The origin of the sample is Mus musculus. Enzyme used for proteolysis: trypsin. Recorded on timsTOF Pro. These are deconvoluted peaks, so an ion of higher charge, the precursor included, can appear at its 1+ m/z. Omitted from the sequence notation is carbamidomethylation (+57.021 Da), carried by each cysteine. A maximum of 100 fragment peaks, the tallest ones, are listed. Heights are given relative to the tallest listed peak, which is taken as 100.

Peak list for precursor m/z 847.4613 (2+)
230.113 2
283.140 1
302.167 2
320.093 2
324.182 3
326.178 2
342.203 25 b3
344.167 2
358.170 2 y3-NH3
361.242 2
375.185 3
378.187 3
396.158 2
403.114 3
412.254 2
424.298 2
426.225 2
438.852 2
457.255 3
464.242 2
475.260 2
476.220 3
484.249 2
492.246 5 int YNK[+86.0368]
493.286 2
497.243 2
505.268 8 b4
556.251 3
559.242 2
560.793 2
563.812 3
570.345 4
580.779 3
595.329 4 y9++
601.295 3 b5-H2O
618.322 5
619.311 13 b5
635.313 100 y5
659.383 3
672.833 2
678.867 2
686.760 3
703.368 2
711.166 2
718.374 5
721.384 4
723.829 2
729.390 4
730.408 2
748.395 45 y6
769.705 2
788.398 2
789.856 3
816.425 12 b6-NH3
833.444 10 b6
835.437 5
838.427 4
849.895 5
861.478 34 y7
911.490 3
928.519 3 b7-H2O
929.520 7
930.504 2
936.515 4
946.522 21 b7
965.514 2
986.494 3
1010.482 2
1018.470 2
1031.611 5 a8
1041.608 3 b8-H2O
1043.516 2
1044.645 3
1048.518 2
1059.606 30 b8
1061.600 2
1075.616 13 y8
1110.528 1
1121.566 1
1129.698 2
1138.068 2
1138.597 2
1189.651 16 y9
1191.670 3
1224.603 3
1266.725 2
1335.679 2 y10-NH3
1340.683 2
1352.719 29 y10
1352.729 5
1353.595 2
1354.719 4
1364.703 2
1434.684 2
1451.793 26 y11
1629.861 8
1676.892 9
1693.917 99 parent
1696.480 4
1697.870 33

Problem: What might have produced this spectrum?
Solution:
1. EIVYNK[+86.0368]LLPYAER, good